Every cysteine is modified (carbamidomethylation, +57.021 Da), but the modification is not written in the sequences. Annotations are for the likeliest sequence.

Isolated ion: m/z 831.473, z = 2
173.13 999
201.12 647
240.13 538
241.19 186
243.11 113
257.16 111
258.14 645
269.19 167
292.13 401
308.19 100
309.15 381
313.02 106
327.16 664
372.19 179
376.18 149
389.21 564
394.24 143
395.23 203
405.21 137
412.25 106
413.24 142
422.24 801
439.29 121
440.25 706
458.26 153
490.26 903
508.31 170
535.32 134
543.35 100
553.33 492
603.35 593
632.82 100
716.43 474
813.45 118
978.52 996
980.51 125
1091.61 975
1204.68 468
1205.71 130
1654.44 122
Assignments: 173.13 [a2], 201.12 [b2], 240.13 [b3-18], 243.11 [int(NQ)], 257.16 [y2-18], 258.14 [b3], 327.16 [b4-18], 372.19 [y3-17], 389.21 [y3], 440.25 [b5-18], 458.26 [b5], 490.26 [y4], 553.33 [b6-18], 603.35 [y5], 716.43 [y6], 813.45 [y7-18], 978.52 [y8], 1091.61 [y9], 1204.68 [y10]
Top candidate: SLGSLILFDILTNQK (high, 99%)
Elemental formula: C76H128N18O23; Intensity explained: 72%; Source protein: Triacylglycerol hydrolase DDHD2 (DDHD2, O94830); Taxon: Homo sapiens; Precursor neutral mass: 1660.931 Da; Stretches of unproven order: S1-L2, S4-L5, F8-D9, N13-K15

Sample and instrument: Sampled organism(s): Homo sapiens. Tandem mass spectra were obtained by HCD.